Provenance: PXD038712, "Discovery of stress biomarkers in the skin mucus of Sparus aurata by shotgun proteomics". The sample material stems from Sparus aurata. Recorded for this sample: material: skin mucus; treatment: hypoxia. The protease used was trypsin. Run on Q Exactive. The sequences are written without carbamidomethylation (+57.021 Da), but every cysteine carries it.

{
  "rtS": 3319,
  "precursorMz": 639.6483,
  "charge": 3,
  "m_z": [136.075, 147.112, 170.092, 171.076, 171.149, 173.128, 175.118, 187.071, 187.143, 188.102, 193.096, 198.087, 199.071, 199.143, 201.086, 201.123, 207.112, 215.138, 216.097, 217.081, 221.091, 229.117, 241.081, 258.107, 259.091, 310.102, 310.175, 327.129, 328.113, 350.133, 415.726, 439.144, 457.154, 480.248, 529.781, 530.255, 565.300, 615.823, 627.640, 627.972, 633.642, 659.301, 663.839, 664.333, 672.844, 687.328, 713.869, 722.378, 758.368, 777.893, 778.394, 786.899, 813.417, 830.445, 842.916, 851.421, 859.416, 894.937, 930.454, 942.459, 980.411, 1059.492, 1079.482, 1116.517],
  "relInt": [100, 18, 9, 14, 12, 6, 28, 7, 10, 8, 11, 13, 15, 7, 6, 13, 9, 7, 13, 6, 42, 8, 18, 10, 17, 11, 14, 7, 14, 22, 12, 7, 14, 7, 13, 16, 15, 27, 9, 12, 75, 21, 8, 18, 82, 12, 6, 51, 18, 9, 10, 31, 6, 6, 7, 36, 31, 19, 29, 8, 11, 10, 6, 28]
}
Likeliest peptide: QSEEVNTAVEAGEEIRR (99%)
Modifications: none
Molecular formula: C77H129N25O32
Calculated mass: 1915.9235 Da
Explained intensity: 55%
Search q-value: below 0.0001
Protein match: Myosin-10-like (myh14, A0A671X9Y8)
Measured neutral mass: 1915.923 Da
Peak annotations:
175.118 y1
187.071 int(GE)
188.102 a2
198.087 b2-H2O
199.071 b2-NH3
201.086 int(EA)
201.123 int(EV-CO)
216.097 b2
217.081 int(SE)
229.117 int(EV)
241.081 int(EE-H2O)
258.107 int(EAG)
259.091 int(EE)
327.129 b3-H2O
328.113 b3-NH3
415.726 y7++
457.154 b4-NH3
480.248 y8++
529.781 y9++
565.300 y10++
615.823 y11++
633.642 precursor-H2O+++
663.839 y12-H2O++
664.333 y12-NH3++
672.844 y12++
713.869 y13-NH3++
722.378 y13++
777.893 y14-H2O++
778.394 y14-H2O++ M+1
786.899 y14++
813.417 y7-NH3
830.445 y7
851.421 y15++
894.937 y16++
942.459 y8-NH3
Probably mixed in: YGEATVEGYYK, charge 2, m/z 640.29; its peaks: y1 147.112, b2 221.091, y2 310.175, b3 350.133, y4 530.255, y5 659.301, y6 758.368, y7 859.416, y8 930.454, y9 1059.492, y10 1116.517